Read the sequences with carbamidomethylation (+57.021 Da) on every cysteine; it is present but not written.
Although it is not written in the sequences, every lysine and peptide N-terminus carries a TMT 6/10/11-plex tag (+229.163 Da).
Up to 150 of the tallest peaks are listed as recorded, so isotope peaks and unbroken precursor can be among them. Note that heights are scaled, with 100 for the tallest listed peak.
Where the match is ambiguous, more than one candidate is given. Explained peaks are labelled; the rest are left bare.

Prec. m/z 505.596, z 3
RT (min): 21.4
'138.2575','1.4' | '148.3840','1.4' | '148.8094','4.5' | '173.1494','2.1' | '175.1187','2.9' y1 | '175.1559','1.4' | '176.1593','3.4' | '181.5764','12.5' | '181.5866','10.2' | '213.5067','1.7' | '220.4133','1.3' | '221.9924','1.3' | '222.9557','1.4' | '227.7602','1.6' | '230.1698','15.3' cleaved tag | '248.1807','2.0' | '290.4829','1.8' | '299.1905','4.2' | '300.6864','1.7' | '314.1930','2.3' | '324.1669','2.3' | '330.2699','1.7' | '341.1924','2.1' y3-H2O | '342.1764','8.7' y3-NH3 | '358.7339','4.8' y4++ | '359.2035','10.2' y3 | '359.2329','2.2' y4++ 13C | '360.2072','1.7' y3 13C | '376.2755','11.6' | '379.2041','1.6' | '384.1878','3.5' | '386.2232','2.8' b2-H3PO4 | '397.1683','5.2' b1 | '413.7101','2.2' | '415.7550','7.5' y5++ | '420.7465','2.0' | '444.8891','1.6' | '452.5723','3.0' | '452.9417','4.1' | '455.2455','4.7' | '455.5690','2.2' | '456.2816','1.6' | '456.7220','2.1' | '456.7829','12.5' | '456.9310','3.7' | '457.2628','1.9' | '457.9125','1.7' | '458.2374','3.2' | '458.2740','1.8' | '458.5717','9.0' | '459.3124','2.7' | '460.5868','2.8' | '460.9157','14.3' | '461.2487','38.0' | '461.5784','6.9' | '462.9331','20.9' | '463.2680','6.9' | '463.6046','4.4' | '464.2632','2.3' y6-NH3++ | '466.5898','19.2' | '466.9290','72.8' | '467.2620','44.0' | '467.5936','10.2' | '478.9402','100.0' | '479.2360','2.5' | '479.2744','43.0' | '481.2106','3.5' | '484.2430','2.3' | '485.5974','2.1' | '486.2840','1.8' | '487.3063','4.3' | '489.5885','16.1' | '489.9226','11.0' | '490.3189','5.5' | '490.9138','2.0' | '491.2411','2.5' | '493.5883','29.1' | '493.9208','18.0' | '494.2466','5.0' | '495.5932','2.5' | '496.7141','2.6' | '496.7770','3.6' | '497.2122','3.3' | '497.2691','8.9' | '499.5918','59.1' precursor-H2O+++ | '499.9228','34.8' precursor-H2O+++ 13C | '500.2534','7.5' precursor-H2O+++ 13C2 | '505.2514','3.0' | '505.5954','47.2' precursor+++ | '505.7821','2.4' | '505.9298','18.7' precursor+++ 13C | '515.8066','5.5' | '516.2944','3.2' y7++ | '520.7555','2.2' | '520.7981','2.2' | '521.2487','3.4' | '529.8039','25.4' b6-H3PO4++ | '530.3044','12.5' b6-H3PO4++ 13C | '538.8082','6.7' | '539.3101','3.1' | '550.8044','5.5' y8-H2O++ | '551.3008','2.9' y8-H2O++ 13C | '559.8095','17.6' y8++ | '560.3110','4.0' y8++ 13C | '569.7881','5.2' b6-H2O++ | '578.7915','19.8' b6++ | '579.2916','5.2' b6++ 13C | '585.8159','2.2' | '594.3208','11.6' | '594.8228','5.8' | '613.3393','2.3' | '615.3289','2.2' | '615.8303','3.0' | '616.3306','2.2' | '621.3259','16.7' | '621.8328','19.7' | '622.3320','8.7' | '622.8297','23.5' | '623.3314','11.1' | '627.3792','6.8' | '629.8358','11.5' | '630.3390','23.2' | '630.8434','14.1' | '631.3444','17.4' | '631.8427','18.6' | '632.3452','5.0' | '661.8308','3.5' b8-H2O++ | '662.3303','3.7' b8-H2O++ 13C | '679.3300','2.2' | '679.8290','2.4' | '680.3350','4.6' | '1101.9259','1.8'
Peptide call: S(ph)SSNNKPSR (good) or SS(ph)SNNKPSR (speculative)
These differ only in where the modification sits.
Modifications: phosphorylation on S1
Elemental formula: C53[13C]8H106N17[15N]2O23P
Matched intensity: 28%
Bonds covered: 6 of 8
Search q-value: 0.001
Taxon: Plasmodium falciparum
Residues whose order the peaks leave open: S3-N4, P7-S8

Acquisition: Sample species: Plasmodium falciparum 3D7. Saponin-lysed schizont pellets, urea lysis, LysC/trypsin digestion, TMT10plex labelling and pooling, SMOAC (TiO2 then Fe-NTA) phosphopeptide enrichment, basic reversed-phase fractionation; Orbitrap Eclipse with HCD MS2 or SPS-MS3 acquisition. Sample details: strain: 3D7 DiCre PP7-HA:loxP; material: schizonts (saponin-lysed parasite pellet); medium: RPMI 1640 with Albumax II in human erythrocytes; extract: SMOAC phosphopeptide enrichment, basic reversed-phase fractionation; tmt channels: vehicle (DMSO) vs rapamycin-induced PP7 disruption, 5 each; fraction: fraction 4. Digested with trypsin. MS instrument: Orbitrap Eclipse | fragmentation: CID.